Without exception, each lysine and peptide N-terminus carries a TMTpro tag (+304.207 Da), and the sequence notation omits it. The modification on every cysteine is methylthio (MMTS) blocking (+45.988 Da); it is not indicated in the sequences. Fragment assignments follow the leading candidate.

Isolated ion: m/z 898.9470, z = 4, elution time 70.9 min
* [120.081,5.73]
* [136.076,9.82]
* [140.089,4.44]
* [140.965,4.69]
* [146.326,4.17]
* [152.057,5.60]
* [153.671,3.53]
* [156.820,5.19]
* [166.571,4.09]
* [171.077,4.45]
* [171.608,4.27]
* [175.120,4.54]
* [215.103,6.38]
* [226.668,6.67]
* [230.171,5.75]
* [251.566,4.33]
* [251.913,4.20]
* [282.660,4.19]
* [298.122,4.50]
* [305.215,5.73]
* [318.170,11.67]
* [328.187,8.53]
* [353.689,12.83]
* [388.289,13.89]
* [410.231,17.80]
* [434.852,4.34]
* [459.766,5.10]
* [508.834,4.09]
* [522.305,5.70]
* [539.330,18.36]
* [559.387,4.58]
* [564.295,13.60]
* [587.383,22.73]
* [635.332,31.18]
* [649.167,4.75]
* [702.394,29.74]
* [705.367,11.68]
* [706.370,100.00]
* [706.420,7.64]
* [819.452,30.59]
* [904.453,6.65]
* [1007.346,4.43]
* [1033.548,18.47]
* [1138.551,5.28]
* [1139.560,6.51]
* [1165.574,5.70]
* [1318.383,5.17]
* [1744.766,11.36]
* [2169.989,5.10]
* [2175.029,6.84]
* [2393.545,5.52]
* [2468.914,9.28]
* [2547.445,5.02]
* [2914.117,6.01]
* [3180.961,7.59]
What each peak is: 175.120 y(1), 539.330 y(5), 702.394 y(6), 904.453 y(8), 1138.551 y(10), 1165.574 y(18) 2+, 564.295 b(3), 635.332 b(4), 706.370 b(5), 819.452 b(6), 1033.548 b(8), 522.305 y(5)-NH3, 215.103 internal VD, 328.187 internal IVD, 587.383 internal PGK, 120.081 immonium F, 136.076 immonium Y, 305.215 whole tag, 1139.560 y(10) M+1
Peptide call: SGDAAIVDMVPGKPMCVESFSDYPPLGR [0.90]
Mods: only the fixed ones
Molecular formula: C145[13C]14H252N34[15N]4O47S4
Intensity explained: 59%
Order not shown by the fragments: S1-D3, V7-D8, M9-V10, P11-E18, S19-F20, S21-D22, P24-G27

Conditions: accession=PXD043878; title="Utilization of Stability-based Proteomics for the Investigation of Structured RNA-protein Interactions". Organism of origin: Homo sapiens. Sample details: strain: LNCaP; material: nuclear lysate. Digested with trypsin. MS2 spectra: HCD, acquired on Orbitrap Exploris 480.